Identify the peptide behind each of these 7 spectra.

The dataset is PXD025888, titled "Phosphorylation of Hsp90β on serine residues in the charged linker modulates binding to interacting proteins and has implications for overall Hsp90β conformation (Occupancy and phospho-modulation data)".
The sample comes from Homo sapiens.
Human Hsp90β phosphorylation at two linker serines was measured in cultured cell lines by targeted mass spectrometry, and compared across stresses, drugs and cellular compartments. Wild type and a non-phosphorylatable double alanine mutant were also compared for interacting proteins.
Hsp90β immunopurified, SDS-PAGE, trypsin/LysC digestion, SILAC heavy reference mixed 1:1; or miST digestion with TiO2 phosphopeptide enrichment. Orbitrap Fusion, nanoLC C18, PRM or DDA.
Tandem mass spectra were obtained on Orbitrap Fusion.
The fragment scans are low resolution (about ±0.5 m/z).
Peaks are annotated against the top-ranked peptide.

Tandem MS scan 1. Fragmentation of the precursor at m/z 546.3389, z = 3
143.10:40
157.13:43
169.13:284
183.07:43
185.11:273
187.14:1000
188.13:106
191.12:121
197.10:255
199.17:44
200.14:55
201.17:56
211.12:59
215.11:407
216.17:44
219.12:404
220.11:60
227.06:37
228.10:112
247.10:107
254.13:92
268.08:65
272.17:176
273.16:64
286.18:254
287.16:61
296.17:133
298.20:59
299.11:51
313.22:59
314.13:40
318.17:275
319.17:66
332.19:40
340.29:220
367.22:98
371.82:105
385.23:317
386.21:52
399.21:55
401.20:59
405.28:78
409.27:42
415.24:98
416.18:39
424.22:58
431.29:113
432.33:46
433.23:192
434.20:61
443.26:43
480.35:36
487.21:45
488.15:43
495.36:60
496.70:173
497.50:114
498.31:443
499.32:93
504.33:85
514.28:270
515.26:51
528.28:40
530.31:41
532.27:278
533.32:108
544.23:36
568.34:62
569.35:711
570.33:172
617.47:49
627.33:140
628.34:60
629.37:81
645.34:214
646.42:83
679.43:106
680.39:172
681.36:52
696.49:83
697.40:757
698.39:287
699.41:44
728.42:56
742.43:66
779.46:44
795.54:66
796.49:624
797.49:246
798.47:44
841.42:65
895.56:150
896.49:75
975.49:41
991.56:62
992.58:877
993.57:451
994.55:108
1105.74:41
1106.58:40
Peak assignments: 185.11: y1 +R[Label:13C(6)15N(4)]; 272.17: y2 +S; 385.23: y3 +L; 498.31: y4 +L; 569.35: y5 +A; 697.40: y6 +Q; 796.49: y7 +V; 895.56: y8 +V; 992.58: y9 +P; 496.70: y9(2+); 1105.74: y10 +I; 215.11: b2 +TL; 286.18: b3 +A; 433.23: b4 +F; 532.27: b5 +V; 645.34: b6 +I; 742.43: b7 +P; 371.82: b7(2+); 841.42: b8 +V; 254.13: y2-H2O; 367.22: y3-H2O; 480.35: y4-H2O; 679.43: y6-H2O; 680.39: y6-NH3; 779.46: y7-NH3; 197.10: b2-H2O; 415.24: b4-H2O; 514.28: b5-H2O; 187.14: a2; 504.33: a5; 627.33: b6-H2O or b12(2+); 386.21: y3 M+1; 416.18: b4-H2O M+1; 434.20: b4 M+1; 499.32: y4 M+1; 515.26: b5-H2O M+1; 533.32: b5 M+1; 646.42: b6 M+1; 681.36: y6-NH3 M+1; 698.39: y6 M+1; 797.49: y7 M+1; 896.49: y8 M+1; 993.57: y9 M+1
Best match: TLAFVIPVVQALLSR[Label:13C(6)15N(4)] (very strong, 99%)

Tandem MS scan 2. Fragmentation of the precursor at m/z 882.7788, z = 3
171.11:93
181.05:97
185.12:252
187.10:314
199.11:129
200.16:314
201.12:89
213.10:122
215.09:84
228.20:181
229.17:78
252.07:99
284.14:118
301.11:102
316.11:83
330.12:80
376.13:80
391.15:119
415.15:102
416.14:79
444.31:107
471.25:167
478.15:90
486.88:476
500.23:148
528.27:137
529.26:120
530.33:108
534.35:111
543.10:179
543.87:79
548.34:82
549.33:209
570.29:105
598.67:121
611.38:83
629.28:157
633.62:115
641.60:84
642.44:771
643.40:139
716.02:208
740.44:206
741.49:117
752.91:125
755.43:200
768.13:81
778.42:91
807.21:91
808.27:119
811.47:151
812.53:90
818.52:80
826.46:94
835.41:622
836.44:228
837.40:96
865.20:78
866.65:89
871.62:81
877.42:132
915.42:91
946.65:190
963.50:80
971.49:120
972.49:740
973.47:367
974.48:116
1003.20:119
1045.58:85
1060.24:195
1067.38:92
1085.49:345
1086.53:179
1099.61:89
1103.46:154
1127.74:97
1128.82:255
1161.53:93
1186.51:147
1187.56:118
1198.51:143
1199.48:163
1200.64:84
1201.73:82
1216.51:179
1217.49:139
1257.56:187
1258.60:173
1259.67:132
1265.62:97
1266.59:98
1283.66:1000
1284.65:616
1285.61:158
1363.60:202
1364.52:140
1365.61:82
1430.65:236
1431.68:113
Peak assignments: 185.12: y1 +R[Label:13C(6)15N(4)]; 549.33: y4 +EVK[Label:13C(6)15N(2)]; 778.42: y6 +ND; 835.41: y7 +G; 972.49: y8 +H; 486.88: y8(2+); 1085.49: y9 +I; 1186.51: y10 +T; 1283.66: y11 +P; 642.44: y11(2+); 1430.65: y12 +F; 716.02: y12(2+); 866.65: y15(2+) +TSL; 946.65: y16(2+) +C[Carbamidomethyl]; 1003.20: y17(2+) +L; 1060.24: y18(2+) +N; 1128.82: y19(2+) +H; 228.20: b2 +NL; 391.15: b3 +Y; 528.27: b4 +H; 755.43: b6 +NL; 915.42: b7 +C[Carbamidomethyl]; 1103.46: b9 +TS; 1216.51: b10 +L; 1363.60: b11 +F; 818.52: y7-NH3; 1198.51: b10-H2O; 200.16: a2; 1266.59: y21(2+) or y11-NH3; 836.44: y7 M+1; 973.47: y8 M+1; 1086.53: y9 M+1; 1187.56: y10 M+1; 1217.49: b10 M+1; 1284.65: y11 M+1; 1364.52: b11 M+1; 1431.68: y12 M+1
Best match: NLYHNLC[Carbamidomethyl]TSLFPTIHGNDEVK[Label:13C(6)15N(2)]R[Label:13C(6)15N(4)] (very strong, 99%)

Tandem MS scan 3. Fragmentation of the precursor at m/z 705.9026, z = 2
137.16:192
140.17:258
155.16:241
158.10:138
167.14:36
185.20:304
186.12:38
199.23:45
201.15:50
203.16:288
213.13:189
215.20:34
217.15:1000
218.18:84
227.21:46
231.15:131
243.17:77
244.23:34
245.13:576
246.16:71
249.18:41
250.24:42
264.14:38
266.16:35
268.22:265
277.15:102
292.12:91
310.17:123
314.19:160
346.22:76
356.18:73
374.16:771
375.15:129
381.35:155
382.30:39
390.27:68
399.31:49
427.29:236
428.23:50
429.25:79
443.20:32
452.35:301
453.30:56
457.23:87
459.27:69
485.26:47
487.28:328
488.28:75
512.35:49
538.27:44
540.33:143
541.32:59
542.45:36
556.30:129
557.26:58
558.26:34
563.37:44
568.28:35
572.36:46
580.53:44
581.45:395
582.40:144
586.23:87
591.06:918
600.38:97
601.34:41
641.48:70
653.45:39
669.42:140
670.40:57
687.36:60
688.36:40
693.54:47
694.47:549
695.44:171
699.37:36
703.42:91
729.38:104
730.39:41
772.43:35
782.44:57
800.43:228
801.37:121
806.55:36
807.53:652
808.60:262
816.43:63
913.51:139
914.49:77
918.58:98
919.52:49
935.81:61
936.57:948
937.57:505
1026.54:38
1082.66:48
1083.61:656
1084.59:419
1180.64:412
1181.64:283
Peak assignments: 155.16: y1 +K[Label:13C(6)15N(2)]; 268.22: y2 +L; 381.35: y3 +L; 452.35: y4 +A; 581.45: y5 +E; 694.47: y6 +I; 807.53: y7 +L; 936.57: y8 +E; 1083.61: y9 +F; 1180.64: y10 +P; 591.06: y10(2+); 641.48: y11(2+) +T; 231.15: b2 +ET; 137.16: y1-H2O; 250.24: y2-H2O; 563.37: y5-H2O; 918.58: y8-H2O; 213.13: b2-H2O; 310.17: b3-H2O; 457.23: b4-H2O; 586.23: b5-H2O; 699.37: b6-H2O; 203.16: a2; 382.30: y3 M+1; 453.30: y4 M+1; 582.40: y5 M+1; 695.44: y6 M+1; 808.60: y7 M+1; 937.57: y8 M+1; 1084.59: y9 M+1; 1181.64: y10 M+1
Best match: ETPFELIEALLK[Label:13C(6)15N(2)] (very strong, 99%)

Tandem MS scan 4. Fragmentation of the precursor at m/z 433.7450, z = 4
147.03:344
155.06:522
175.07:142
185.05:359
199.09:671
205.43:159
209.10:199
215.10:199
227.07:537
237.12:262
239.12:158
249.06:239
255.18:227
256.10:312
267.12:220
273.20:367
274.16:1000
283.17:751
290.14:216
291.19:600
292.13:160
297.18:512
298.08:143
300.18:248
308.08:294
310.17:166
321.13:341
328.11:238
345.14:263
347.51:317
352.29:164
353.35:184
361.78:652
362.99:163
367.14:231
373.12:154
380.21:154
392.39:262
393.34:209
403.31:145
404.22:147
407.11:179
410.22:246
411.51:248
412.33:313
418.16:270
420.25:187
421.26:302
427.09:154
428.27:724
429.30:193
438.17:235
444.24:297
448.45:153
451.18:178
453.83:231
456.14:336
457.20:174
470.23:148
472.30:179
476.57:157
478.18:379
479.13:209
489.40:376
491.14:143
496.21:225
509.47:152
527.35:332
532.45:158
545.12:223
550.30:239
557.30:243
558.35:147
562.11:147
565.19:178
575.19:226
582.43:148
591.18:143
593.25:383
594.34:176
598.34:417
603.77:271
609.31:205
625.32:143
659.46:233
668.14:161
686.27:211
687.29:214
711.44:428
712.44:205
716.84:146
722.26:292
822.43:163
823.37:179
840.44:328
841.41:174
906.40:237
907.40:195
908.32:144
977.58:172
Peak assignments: 155.06: y1 +K[Label:13C(6)15N(2)]; 291.19: y2 +K[Label:13C(6)15N(2)]; 428.27: y3 +H; 527.35: y4 +V; 598.34: y5 +A; 711.44: y6 +L; 840.44: y7 +E; 421.26: y7(2+); 977.58: y8 +H; 489.40: y8(2+); 716.84: y12(2+); 300.18: b2 +YK[Label:13C(6)15N(2)]; 199.09: b3(2+) +P; 273.20: y2-H2O; 410.22: y3-H2O; 380.21: b3-NH3; 609.31: b5-H2O; 603.77: y10(2+) or b10(2+); 429.30: y3 M+1; 712.44: y6 M+1; 841.41: y7 M+1
Best match: YK[Label:13C(6)15N(2)]PETQHELAVHK[Label:13C(6)15N(2)]K[Label:13C(6)15N(2)] (very strong, 99%)

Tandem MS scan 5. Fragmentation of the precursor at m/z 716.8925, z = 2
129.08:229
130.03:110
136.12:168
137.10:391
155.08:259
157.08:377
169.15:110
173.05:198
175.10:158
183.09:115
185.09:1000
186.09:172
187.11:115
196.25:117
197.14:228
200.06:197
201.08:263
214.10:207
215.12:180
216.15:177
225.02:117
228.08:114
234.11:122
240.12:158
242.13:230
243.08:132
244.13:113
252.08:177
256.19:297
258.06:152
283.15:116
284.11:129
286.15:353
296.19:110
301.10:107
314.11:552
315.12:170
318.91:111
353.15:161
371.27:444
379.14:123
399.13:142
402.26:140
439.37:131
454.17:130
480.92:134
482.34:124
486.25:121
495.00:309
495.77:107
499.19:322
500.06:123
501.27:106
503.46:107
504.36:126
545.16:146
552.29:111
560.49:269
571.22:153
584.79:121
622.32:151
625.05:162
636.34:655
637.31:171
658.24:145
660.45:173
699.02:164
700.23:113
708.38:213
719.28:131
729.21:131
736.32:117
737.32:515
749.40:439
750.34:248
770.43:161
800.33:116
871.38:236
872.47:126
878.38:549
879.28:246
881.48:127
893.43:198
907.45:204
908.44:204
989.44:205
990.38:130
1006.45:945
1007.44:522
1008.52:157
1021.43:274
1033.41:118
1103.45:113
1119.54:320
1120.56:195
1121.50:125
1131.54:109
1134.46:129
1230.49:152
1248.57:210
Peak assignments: 284.11: y2 +VR[Label:13C(6)15N(4)]; 371.27: y3 +S; 499.19: y4 +Q; 636.34: y5 +H; 749.40: y6 +L; 878.38: y7 +E; 1006.45: y8 +Q; 1119.54: y9 +I; 560.49: y9(2+); 660.45: y11(2+) +AE; 314.11: b3 +LAE; 353.15: y3-H2O; 989.44: y8-NH3; 296.19: b3-H2O; 1131.54: b10-H2O; 157.08: a2; 286.15: a3; 185.09: y1 or b2; 1248.57: y10 or b11; 500.06: y4 M+1; 637.31: y5 M+1; 750.34: y6 M+1; 879.28: y7 M+1; 990.38: y8-NH3 M+1; 1007.44: y8 M+1; 1120.56: y9 M+1
Best match: LAEIQELHQSVR[Label:13C(6)15N(4)] (very strong, 99%)

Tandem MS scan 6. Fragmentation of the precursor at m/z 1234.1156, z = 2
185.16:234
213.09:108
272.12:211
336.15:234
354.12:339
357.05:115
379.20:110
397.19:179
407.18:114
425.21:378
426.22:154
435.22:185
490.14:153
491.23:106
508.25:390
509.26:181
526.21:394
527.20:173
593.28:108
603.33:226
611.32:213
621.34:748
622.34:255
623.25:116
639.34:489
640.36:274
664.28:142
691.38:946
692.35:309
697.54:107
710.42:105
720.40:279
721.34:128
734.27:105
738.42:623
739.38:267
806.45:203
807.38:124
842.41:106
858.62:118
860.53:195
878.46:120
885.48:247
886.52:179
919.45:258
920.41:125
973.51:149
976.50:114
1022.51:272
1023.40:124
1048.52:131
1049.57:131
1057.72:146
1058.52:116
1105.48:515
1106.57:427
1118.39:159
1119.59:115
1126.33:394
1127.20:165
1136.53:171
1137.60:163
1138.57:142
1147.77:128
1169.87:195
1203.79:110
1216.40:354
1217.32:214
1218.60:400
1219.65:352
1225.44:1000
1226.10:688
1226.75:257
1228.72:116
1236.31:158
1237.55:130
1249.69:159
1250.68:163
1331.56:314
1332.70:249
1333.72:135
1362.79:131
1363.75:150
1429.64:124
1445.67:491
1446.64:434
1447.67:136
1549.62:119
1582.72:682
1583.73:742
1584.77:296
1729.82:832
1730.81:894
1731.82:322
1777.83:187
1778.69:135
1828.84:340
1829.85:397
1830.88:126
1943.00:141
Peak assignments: 185.16: y1 +R[Label:13C(6)15N(4)]; 272.12: y2 +S; 435.22: y3 +Y; 691.38: y5 +QQ; 806.45: y6 +D; 919.45: y7 +I; 1048.52: y8 +E; 1105.48: y9 +G; 1218.60: y10 +L; 1331.56: y11 +L; 1445.67: y12 +N; 1582.72: y13 +H; 1729.82: y14 +F; 1828.84: y15 +V; 1057.72: y18(2+) +ATL; 1126.33: y19(2+) +H; 1169.87: y20(2+) +S; 354.12: b3 +ESH; 425.21: b4 +A; 526.21: b5 +T; 639.34: b6 +L; 738.42: b7 +V; 885.48: b8 +F; 1022.51: b9 +H; 1136.53: b10 +N; 1249.69: b11 +L; 1362.79: b12 +L; 336.15: b3-H2O; 407.18: b4-H2O; 508.25: b5-H2O; 621.34: b6-H2O; 720.40: b7-H2O; 397.19: a4; 611.32: a6; 710.42: a7 or b13(2+); 1225.44: prec-H2O(2+); 1226.10: prec-NH3(2+); 527.20: b5 M+1; 622.34: b6-H2O M+1; 692.35: y5 M+1; 721.34: b7-H2O M+1; 739.38: b7 M+1; 807.38: y6 M+1; 886.52: b8 M+1; 920.41: y7 M+1; 1023.40: b9 M+1; 1106.57: y9 M+1; 1219.65: y10 M+1; 1332.70: y11 M+1; 1446.64: y12 M+1; 1583.73: y13 M+1; 1730.81: y14 M+1; 1829.85: y15 M+1
Best match: ESHATLVFHNLLGEIDQQYSR[Label:13C(6)15N(4)] (very strong, 99%)

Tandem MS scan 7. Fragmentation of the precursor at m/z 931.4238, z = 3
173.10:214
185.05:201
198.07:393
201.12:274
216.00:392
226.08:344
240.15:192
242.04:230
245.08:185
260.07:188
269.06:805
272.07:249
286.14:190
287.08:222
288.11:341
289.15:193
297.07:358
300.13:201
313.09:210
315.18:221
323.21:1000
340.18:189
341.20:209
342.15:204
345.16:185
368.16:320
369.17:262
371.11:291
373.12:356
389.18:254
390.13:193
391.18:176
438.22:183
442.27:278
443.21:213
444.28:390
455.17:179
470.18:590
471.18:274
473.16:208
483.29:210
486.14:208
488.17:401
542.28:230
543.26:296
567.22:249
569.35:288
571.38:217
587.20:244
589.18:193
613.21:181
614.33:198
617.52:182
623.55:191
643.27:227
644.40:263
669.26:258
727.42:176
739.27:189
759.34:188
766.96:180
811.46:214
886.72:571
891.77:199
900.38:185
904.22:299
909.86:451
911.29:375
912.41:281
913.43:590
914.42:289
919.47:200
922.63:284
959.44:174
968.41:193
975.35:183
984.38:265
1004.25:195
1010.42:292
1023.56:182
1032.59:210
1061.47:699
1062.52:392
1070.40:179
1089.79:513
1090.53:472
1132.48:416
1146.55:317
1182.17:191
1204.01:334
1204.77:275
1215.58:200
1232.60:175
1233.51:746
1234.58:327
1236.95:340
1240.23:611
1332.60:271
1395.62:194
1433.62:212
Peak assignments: 226.08: y2 +AK[Label:13C(6)15N(2)]; 323.21: y3 +P; 438.22: y4 +D; 567.22: y5 +E; 1061.47: y10; 1132.48: y11 +A; 1233.51: y12 +T; 1332.60: y13 +V; 1433.62: y14 +T; 1032.59: y19(2+); 1089.79: y20(2+) +D; 1146.55: y21(2+) +L; 1204.01: y22(2+) +D; 216.00: b3 +GGT; 315.18: b4 +V; 614.33: b7 +ADL; 198.07: b3-H2O; 297.07: b4-H2O; 368.16: b5-H2O; 287.08: a4; 968.41: b10-H2O or y18(2+); 1062.52: y10 M+1; 1234.58: y12 M+1
Best match: GGTVADLDEQDEETVTAGGK[Label:13C(6)15N(2)]EDEDPAK[Label:13C(6)15N(2)] (very strong, 99%)